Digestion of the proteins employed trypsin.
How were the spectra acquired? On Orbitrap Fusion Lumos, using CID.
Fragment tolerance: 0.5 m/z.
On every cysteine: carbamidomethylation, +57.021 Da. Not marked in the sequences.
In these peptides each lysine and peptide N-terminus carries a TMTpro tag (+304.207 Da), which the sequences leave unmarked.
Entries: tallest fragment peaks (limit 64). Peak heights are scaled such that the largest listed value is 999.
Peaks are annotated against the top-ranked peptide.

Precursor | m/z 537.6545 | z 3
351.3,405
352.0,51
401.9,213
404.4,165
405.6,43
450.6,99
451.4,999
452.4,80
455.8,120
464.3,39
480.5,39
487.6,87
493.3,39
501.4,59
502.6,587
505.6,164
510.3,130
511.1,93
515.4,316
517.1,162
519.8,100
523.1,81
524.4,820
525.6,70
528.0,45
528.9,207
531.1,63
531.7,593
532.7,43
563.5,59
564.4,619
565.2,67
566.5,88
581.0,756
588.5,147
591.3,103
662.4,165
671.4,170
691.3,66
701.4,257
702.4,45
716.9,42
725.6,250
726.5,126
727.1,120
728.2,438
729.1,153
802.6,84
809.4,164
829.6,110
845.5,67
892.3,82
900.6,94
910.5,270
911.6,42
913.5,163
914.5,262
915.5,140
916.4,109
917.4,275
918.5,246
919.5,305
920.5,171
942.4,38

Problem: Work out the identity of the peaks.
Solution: y1 +K 451.4, y2 +L 564.4, y3 +H 701.4, y3++ 351.3, y4 +T 802.6, y4++ 401.9, b3 +SAQ 591.3, b4 +A 662.4, b5 +F 809.4, b6 +T 910.5, b6++ 455.8, b7++ +H 524.4, b8++ +L 581.0, b7-H2O++ 515.4, parent-H2O+++ 531.7, y1 isotope 452.4, y2 isotope 565.2, y3 isotope 702.4, b6 isotope 911.6

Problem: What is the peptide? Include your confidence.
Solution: SAQAFTHLK - confident